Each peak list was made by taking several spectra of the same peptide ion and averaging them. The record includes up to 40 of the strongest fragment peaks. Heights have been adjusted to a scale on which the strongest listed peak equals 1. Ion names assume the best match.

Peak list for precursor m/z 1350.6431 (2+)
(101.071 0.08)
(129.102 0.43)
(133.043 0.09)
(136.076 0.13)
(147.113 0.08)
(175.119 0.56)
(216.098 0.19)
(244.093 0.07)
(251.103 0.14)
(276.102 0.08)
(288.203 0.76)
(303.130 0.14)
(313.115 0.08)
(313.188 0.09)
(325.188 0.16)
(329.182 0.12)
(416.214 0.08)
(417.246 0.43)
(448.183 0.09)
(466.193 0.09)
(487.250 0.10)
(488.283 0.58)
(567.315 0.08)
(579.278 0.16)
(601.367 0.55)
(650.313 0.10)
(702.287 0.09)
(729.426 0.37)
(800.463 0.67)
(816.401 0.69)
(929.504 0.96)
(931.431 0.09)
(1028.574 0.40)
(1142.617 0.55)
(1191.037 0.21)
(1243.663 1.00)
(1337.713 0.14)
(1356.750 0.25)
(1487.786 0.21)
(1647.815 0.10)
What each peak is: {"Imm-Q": 101.07, "Imm-C(cam)": 133.04, "Imm-Y": 136.08, "y1": 175.12, "internal SQ": 216.10, "b2": 251.10, "internal QM[+15.9949]": 276.10, "y2": 288.20, "internal SSQ": 303.13, "internal QLA": 313.19, "internal SQL": 329.18, "internal SSQL": 416.21, "y3": 417.25, "b4-18": 448.18, "b4": 466.19, "y4": 488.28, "b5": 579.28, "y5": 601.37, "b6": 650.31, "y6": 729.43, "y7": 800.46, "y8": 929.50, "y9": 1028.57, "y10": 1142.62, "y11": 1243.66, "y12": 1356.75, "y13": 1487.79, "y14": 1647.82}
What it could be:
- YSSQLAQM[+15.9949]QC[+57.0215]MITNVEAQLAEIR: very strong, 99%
Matched intensity: 80% | Bond coverage: 18 of 22 | Residues whose order the peaks leave open: Y1-S2, S3-Q4, Q7-Q9

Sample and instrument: The biological source of the sample is Homo sapiens. The data were collected using HCD fragmentation.